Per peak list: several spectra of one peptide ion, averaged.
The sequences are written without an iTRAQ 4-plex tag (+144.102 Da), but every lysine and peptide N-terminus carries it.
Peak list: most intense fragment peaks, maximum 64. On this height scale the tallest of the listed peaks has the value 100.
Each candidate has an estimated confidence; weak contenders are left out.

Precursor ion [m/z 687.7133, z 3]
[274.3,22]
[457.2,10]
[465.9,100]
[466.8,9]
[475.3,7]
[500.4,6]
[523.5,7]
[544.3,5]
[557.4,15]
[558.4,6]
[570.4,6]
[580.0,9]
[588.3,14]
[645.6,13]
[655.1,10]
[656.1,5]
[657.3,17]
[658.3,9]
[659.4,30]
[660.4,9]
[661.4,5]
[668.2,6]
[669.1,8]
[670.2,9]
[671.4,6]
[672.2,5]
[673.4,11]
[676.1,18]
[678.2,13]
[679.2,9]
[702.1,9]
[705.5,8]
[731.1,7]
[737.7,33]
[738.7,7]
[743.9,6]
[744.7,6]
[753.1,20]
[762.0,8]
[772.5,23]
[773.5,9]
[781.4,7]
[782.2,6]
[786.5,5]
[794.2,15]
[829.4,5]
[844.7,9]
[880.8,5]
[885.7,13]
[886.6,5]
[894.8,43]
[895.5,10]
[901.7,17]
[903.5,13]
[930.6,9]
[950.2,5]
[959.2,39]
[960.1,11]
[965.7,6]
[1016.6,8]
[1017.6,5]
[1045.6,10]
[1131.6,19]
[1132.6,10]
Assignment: DNTIAIMLDTKGPEVR, probability 99%
Mods: only the fixed ones
Formula: C83[13C]6H153N23[15N]2O28S
Monoisotopic mass: 2060.1180 Da
Backbone bonds with an ion: 12 of 15
Protein match: Plastidial pyruvate kinase 2 (PKP2, Q9FLW9)
Protein's organism: Arabidopsis thaliana
Order not fixed by the main ion series: T10-K11, P13-E14, V15-R16
Ions assigned:
[274.3,22] (y2)
[457.2,10] (b3-H2O)
[465.9,100] (y7++)
[466.8,9] (?)
[475.3,7] (b3)
[500.4,6] (y4)
[523.5,7] (y8++)
[544.3,5] (?)
[557.4,15] (y5)
[558.4,6] (y5 M+1)
[570.4,6] (b4-H2O)
[580.0,9] (y9++)
[588.3,14] (b4)
[645.6,13] (y10++)
[655.1,10] (?)
[656.1,5] (?)
[657.3,17] (?)
[658.3,9] (?)
[659.4,30] (b5)
[660.4,9] (b5 M+1)
[661.4,5] (?)
[668.2,6] (?)
[669.1,8] (?)
[670.2,9] (?)
[671.4,6] (?)
[672.2,5] (?)
[673.4,11] (?)
[676.1,18] (?)
[678.2,13] (?)
[679.2,9] (?)
[702.1,9] (y11++)
[705.5,8] (?)
[731.1,7] (?)
[737.7,33] (y12++)
[738.7,7] (?)
[743.9,6] (?)
[744.7,6] (?)
[753.1,20] (b11++)
[762.0,8] (?)
[772.5,23] (b6 or b12-H2O++)
[773.5,9] (?)
[781.4,7] (b12++)
[782.2,6] (?)
[786.5,5] (?)
[794.2,15] (y13++)
[829.4,5] (?)
[844.7,9] (y14++)
[880.8,5] (?)
[885.7,13] (b14-H2O++)
[886.6,5] (?)
[894.8,43] (b14++)
[895.5,10] (?)
[901.7,17] (y15++)
[903.5,13] (b7)
[930.6,9] (y7)
[950.2,5] (?)
[959.2,39] (?)
[960.1,11] (?)
[965.7,6] (?)
[1016.6,8] (b8)
[1017.6,5] (b8 M+1)
[1045.6,10] (y8)
[1131.6,19] (b9)
[1132.6,10] (b9 M+1)

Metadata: The sample originates from Arabidopsis thaliana. These are CID spectra. MS2 resolution: low (0.5 m/z tolerance).